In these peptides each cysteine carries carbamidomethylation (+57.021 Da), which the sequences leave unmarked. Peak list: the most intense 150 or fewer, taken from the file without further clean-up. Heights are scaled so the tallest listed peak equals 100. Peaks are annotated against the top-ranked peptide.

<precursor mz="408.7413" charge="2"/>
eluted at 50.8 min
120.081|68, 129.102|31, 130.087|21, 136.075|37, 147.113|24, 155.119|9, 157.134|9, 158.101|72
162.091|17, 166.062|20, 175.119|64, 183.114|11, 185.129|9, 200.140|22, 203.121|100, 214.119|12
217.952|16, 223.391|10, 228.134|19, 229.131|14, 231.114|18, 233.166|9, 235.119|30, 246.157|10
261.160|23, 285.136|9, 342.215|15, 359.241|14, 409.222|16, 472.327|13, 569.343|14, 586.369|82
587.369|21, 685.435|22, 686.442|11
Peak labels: y1 175.119, y2 246.157, y3 359.241, y4 472.327, y5 586.369, y6 685.435, b2 231.114, y2-NH3 229.131, y3-NH3 342.215, y5-NH3 569.343, a2 203.121, int. LA-CO 157.134, int. LA 185.129, int. NL-CO 200.140, int. VN 214.119, int. NL 228.134, y5 M+1 587.369, y6 M+1 686.442
Interpretation: MVNLLAR (99%)
Formula: C35H65N11O9S
Calculated monoisotopic mass: 815.4687 Da
Error: -0.9 ppm
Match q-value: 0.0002
From protein: Intermembrane phospholipid transport system permease protein MlaE (PMI3656, B4EXK6)
Precursor neutral mass: 815.468 Da
Order not fixed by the main ion series: none

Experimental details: Species in the dataset: Candida albicans and Proteus mirabilis HI4320. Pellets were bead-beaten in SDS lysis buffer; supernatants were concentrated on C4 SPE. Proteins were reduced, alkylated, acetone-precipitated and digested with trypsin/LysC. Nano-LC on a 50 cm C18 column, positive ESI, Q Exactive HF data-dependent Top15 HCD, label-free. Proteolytic enzyme: trypsin. Data acquired on Q Exactive HF.